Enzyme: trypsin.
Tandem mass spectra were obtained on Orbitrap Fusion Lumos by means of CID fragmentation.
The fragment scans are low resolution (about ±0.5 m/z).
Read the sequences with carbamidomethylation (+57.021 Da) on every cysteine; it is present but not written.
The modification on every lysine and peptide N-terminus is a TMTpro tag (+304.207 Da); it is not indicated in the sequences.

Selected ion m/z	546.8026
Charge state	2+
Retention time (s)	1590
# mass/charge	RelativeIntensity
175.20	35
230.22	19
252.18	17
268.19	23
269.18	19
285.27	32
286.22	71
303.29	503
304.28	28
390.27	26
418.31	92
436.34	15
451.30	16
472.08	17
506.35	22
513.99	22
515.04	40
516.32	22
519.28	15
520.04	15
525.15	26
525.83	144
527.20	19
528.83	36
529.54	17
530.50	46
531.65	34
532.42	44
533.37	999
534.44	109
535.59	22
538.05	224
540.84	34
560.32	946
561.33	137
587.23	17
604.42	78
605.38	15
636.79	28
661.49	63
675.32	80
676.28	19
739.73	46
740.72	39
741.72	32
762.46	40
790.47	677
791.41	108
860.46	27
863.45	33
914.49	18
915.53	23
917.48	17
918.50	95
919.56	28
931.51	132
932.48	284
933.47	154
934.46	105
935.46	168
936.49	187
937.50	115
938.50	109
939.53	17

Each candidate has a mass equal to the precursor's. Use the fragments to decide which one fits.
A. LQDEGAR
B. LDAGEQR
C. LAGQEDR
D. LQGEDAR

Selected: B, LDAGEQR. Matching the b and y ions to the spectrum gives 7 for A, 10 for B, 5 for C and 4 for D.

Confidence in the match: probable, 95%
Annotation: y1 = 175.20; y2 = 303.29; y5 = 560.32; y6 = 675.32; b1 = 418.31; b2 = 533.37; b3 = 604.42; b4 = 661.49; b5 = 790.47; b6 = 918.50; y2-18 = 285.27; y2-17 = 286.22; b2-17 = 516.32; a1 = 390.27; a5 = 762.46; precursor-18^2+ = 538.05; b2 isotope = 534.44; y5 isotope = 561.33; b3 isotope = 605.38; y6 isotope = 676.28; b5 isotope = 791.41; b6 isotope = 919.56